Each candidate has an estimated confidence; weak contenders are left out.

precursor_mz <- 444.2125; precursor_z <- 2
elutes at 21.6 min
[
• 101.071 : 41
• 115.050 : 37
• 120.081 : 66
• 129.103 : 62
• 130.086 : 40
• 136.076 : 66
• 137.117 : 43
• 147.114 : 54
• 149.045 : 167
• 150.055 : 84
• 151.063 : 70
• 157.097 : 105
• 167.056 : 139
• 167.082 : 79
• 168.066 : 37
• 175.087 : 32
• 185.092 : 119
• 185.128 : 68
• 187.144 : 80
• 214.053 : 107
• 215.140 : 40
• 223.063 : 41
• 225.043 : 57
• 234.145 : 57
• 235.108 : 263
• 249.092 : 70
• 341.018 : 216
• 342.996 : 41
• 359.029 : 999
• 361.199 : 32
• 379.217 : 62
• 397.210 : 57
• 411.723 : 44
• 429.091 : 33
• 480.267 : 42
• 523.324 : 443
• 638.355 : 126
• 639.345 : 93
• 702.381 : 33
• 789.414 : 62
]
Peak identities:
- y1, 147.11
- y2, 234.15
- y3, 397.21
- y5, 639.35
- b2, 249.09
- y1-H2O, 129.10
- y1-NH3, 130.09
- b2-CH4SO, 185.09
- imm. Y, 136.08
Ranking:
1) TM(ox)EIYSK	highly likely
Modified residues: oxidation on M2
Formula: C38H62N8O14S
Theoretical neutral mass: 886.4106 Da
Precursor error: -0.2 ppm
Intensity explained: 14%
Cleavages seen: 4 of 6
Protein match: Replication factor C subunit 2 (RFC2, P35250)
Order not fixed by the main ion series: T1-M2, E3-I4

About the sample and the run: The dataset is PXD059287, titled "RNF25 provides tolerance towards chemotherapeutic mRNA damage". The sample under study is from Homo sapiens. Proteins were cut into peptides with trypsin. Mass spectrometer: Q Exactive Plus. Fragmentation method: HCD.